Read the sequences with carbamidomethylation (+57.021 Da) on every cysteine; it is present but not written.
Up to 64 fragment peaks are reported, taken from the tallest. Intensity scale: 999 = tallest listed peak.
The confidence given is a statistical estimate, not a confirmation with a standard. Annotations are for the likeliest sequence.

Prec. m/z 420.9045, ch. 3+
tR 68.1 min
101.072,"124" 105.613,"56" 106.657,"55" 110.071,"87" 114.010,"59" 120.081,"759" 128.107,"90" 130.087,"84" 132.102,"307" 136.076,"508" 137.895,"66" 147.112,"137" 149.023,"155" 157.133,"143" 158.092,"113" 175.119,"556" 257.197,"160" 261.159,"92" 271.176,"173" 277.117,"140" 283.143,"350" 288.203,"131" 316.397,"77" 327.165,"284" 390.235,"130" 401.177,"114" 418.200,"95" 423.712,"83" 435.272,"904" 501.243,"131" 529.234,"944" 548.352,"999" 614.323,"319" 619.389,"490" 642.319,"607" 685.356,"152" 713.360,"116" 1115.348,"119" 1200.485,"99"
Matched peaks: 101.072 (immonium Q) | 120.081 (immonium F) | 158.092 (y1-NH3) | 175.119 (y1) | 261.159 (int(IF)) | 271.176 (y2-NH3) | 288.203 (y2) | 401.177 (b3) | 435.272 (y3) | 501.243 (a4) | 529.234 (b4) | 548.352 (y4) | 614.323 (a5) | 619.389 (y5) | 642.319 (b5) | 713.360 (b6)
Rank 1: DREQLAIFLR
Estimated probability: 0.90
Next best: nothing close
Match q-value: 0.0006 | Precursor neutral mass: 1259.692 Da

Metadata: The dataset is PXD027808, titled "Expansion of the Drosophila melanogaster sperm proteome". The sample was obtained from Drosophila melanogaster. Protease: trypsin. Data acquired on Q Exactive.